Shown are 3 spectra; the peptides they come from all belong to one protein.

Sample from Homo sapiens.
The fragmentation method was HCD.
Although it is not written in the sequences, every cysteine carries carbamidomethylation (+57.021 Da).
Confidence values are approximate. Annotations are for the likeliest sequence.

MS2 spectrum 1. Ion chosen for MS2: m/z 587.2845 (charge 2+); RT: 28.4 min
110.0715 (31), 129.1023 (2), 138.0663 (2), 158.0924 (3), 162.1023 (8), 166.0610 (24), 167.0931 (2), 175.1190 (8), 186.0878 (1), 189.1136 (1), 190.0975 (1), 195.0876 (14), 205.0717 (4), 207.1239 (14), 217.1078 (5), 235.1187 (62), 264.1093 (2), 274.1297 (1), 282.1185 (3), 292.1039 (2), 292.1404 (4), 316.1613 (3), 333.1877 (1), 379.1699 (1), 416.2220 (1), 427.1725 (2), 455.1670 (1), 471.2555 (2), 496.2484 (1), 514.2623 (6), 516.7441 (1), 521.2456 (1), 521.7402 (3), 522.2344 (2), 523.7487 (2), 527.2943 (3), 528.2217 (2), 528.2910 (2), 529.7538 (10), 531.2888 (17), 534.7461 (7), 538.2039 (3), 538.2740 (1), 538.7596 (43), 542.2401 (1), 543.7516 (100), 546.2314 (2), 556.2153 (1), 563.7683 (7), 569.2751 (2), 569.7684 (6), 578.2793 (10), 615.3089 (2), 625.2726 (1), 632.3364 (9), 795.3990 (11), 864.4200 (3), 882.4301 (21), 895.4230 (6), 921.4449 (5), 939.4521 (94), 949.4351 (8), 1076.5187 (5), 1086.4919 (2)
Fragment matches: y9+ 939.4521; b2+ 235.1187; y10++ 538.7596; imm. H 110.0715; y8+ 882.4301; y5+ 531.2888; internal-HG 195.0876; a2+ 207.1239; y7+ 795.3990; parent-H2O++ 578.2793; y10-H2O++ 529.7538; y6+ 632.3364; y1+ 175.1190; y5-NH3+ 514.2623; y10+ 1076.5187; b2-H2O+ 217.1078; y9-H2O+ 921.4449; b3+ 292.1404; y1-NH3+ 158.0924; y8-H2O+ 864.4200; internal-HGS 282.1185; y3-NH3+ 316.1613; internal-HGS-H2O 264.1093; internal-HG-CO 167.0931; y6-NH3+ 615.3089; y3+ 333.1877; b4+ 379.1699; y4-H2O+ 416.2220; b5+ 542.2401; b6-H2O+ 625.2726; b3-H2O+ 274.1297
Possible peptides:
1. PHGSYTPTGTR	99%

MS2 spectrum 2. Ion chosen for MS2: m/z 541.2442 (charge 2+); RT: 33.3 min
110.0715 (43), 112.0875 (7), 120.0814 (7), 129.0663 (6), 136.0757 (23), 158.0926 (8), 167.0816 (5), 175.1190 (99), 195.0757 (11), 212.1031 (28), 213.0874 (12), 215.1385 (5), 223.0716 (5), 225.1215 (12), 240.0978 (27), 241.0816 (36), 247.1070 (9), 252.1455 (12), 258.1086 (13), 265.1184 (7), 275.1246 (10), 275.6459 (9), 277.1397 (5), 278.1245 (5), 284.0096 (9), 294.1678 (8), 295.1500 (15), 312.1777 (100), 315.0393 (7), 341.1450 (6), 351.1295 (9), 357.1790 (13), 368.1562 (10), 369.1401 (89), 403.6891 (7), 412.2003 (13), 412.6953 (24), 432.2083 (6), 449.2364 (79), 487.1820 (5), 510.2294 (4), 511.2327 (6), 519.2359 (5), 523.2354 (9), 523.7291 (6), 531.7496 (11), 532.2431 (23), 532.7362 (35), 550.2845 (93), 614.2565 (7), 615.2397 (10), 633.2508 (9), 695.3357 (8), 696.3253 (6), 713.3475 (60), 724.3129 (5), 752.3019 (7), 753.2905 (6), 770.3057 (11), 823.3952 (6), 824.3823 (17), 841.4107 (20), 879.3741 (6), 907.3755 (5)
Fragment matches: y2+ 312.1777; y1+ 175.1190; y4+ 550.2845; b3+ 369.1401; y3+ 449.2364; y5+ 713.3475; imm. H 110.0715; b2+ 241.0816; parent-NH3++ 532.7362; internal-EQ-H2O 240.0978; y6-NH3++ 412.6953; imm. Y 136.0757; parent-H2O++ 532.2431; y6+ 841.4107; y6-NH3+ 824.3823; y2-NH3+ 295.1500; internal-EQ 258.1086; y6-H2O++ 412.2003; y5++ 357.1790; a2+ 213.0874; b6+ 770.3057; internal-HH 275.1246; b5-H2O+ 615.2397; b5+ 633.2508; internal-YT-H2O 247.1070; b3-H2O+ 351.1295; y4++ 275.6459; y1-NH3+ 158.0926; y2-H2O+ 294.1678; y5-H2O+ 695.3357; imm. R-NH3 112.0875; internal-YT 265.1184; b6-H2O+ 752.3019; y6-H2O+ 823.3952; a7+ 879.3741; b6-NH3+ 753.2905; y5-NH3+ 696.3253; y3-NH3+ 432.2083; a3+ 341.1450; b7+ 907.3755; b2-H2O+ 223.0716
Possible peptides:
1. [Gln->pyro-Glu]-QEQYTHHR	99%

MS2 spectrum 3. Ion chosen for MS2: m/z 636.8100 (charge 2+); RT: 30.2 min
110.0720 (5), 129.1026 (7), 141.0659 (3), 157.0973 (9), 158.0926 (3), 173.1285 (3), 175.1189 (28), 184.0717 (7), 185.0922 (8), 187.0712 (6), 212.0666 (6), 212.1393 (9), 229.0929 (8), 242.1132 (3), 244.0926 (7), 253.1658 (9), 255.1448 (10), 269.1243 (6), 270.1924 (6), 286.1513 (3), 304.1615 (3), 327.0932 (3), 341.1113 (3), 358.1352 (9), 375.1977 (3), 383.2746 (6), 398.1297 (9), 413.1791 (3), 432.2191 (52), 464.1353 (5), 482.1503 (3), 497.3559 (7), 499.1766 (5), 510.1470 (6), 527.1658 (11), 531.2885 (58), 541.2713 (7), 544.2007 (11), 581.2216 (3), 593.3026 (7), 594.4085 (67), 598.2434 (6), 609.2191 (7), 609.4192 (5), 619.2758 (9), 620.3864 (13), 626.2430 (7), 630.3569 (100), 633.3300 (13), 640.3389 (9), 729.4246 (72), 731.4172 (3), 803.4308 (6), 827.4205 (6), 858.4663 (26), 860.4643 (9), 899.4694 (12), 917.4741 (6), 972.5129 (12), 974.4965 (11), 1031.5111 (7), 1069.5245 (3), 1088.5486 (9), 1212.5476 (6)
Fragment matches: y6+ 630.3569; y7+ 729.4246; y5+ 531.2885; y4+ 432.2191; y1+ 175.1189; y8+ 858.4663; y9+ 972.5129; b5+ 544.2007; internal-NNE 358.1352; b4-NH3+ 398.1297; internal-VG 157.0973; internal-NN 229.0929; internal-VG-CO 129.1026; internal-NE 244.0926; b6-NH3+ 626.2430; b2+ 187.0712; y3+ 375.1977; y2-H2O+ 286.1513; y2+ 304.1615; y10-NH3+ 1069.5245; y1-NH3+ 158.0926
Possible peptides:
1. ADNNEVVVGAER	90%

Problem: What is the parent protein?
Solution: Delta-sarcoglycan (SGCD, Q92629).

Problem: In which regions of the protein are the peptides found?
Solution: QEQYTHHR (3-10), ADNNEVVVGAER (151-162), PHGSYTPTGTR (246-256).

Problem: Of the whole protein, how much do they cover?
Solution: 11% (31 of 289 residues).